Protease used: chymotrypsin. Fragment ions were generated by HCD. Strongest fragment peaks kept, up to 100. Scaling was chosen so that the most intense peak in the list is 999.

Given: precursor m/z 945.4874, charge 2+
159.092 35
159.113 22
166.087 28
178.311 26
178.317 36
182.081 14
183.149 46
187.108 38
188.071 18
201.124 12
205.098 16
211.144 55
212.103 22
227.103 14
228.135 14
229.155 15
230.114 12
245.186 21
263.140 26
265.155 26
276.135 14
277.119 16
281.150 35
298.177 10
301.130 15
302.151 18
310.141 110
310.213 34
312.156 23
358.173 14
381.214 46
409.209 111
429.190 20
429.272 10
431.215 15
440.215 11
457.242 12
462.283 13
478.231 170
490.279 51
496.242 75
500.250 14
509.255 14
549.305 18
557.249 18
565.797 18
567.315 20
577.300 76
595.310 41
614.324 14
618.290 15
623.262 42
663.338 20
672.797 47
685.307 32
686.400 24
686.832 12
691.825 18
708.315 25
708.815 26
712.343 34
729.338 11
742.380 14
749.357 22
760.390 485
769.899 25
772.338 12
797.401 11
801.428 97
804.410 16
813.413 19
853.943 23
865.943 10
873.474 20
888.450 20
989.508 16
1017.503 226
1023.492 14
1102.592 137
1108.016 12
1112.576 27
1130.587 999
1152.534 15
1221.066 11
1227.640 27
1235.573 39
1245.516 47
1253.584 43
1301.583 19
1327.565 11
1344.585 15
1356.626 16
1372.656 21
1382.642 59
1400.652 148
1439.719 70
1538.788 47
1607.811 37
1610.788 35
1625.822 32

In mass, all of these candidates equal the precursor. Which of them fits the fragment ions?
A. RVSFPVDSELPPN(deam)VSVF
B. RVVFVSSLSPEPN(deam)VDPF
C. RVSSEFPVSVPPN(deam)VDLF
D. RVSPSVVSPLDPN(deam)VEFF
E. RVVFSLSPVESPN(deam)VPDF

RVSFPVDSELPPN(deam)VSVF, option A. Number of matched b and y ions: 19 for A, 2 for B, 2 for C, 1 for D and 1 for E.

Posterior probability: 95%
Fragment annotation: {"166.087": "y1 +F", "265.155": "y2 +V", "663.338": "y6", "760.390": "y7 +P", "873.474": "y8 +L", "490.279": "b4", "686.400": "b6 +PV", "801.428": "b7 +D", "1017.503": "b9 +SE", "509.255": "b9++", "1130.587": "b10 +L", "565.797": "b10++", "1227.640": "b11 +P", "614.324": "b11++", "1439.719": "b13 +PN(deam)", "1538.788": "b14 +V", "769.899": "b14++", "1625.822": "b15 +S", "813.413": "b15++", "742.380": "y7-H2O", "500.250": "b9-H2O++", "1112.576": "b10-H2O", "1607.811": "b15-H2O", "804.410": "b15-H2O++", "853.943": "b16-H2O++", "462.283": "a4", "989.508": "a9", "1102.592": "a10", "159.113": "internal VS-CO", "183.149": "internal LP-CO", "187.108": "internal VS", "211.144": "internal LP", "310.141": "internal PPN(deam)", "312.156": "internal PVD", "409.209": "internal PPN(deam)V", "496.242": "internal PPN(deam)VS", "595.310": "internal PPN(deam)VSV"}